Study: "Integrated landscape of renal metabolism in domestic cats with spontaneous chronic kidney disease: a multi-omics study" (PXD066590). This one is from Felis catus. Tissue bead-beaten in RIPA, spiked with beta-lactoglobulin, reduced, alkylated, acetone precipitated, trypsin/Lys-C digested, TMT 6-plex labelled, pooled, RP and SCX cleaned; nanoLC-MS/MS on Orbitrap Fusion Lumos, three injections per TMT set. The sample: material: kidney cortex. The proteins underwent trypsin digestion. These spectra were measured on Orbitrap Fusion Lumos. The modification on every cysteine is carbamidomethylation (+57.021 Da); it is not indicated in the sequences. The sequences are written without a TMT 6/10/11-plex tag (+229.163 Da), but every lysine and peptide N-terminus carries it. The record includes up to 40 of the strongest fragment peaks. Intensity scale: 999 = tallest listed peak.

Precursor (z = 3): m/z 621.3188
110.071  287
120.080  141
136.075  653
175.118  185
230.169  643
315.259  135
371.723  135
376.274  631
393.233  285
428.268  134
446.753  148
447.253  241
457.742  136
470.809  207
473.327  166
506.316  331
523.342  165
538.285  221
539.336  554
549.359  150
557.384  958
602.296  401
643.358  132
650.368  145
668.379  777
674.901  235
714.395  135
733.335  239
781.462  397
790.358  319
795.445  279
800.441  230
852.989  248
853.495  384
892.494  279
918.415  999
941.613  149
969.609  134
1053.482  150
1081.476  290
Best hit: EENMGQYIEYK (99%)
PTMs: only the fixed ones
Chemical formula: C77[13C]8H130N16[15N]2O26S
Share of listed intensity explained: 50%
Bonds covered: 8 of 10
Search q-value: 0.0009
Protein: 15-hydroxyprostaglandin dehydrogenase [NAD(+)] (HIBADH, A0ABI7WT88)
Protein's organism: Felis catus
Peak annotations:
136.075 → immonium Y
230.169 → whole tag
376.274 → y1
539.336 → y2
602.296 → b3
650.368 → y3-H2O
668.379 → y3
733.335 → b4
781.462 → y4
790.358 → b5
918.415 → b6
1053.482 → a7
1081.476 → b7